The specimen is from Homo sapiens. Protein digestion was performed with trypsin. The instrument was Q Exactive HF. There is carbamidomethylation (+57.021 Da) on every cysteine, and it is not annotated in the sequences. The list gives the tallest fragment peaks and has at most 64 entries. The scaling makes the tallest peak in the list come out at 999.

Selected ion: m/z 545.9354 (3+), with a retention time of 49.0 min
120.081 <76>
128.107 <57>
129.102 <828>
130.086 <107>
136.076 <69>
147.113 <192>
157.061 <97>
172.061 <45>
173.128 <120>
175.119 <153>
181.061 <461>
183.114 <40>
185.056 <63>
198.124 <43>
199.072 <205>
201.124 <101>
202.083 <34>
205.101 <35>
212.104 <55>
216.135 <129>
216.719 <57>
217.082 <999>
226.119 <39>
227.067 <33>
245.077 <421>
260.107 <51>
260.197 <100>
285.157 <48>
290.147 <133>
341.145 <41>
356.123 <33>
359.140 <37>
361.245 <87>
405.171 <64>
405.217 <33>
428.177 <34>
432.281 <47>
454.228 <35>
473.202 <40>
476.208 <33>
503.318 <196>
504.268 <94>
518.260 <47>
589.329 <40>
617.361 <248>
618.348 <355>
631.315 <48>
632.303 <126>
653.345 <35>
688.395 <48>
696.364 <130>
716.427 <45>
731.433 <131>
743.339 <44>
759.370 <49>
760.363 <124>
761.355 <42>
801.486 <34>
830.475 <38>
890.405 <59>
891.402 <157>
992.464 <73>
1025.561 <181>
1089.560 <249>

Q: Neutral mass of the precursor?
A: A neutral mass of 1634.784 Da follows from (m/z − 1.00728) × 3.

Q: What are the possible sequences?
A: DESSKPNM[Oxidation]IDAATLK [fairly confident]

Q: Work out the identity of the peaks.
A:
m/z 217.082: a2
m/z 129.102: y1-H2O
m/z 245.077: b2
m/z 618.348: y6
m/z 1089.560: y10
m/z 503.318: y5
m/z 147.113: y1
m/z 1025.561: y10-CH4SO
m/z 731.433: y7
m/z 696.364: y13++
m/z 130.086: y1-NH3
m/z 260.197: y2
m/z 361.245: y3
m/z 432.281: y4
m/z 359.140: int(PNM[Oxidation])
m/z 227.067: b2-H2O

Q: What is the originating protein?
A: Fibrinogen gamma chain (FGG, P02679), residues 97 to 111.

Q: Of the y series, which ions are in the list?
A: y1, y2, y3, y4, y5, y6, y7, y10 and y13.

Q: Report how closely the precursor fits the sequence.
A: Theoretical m/z 545.9347; mass error +1.4 ppm.

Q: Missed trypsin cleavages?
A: No missed cleavages.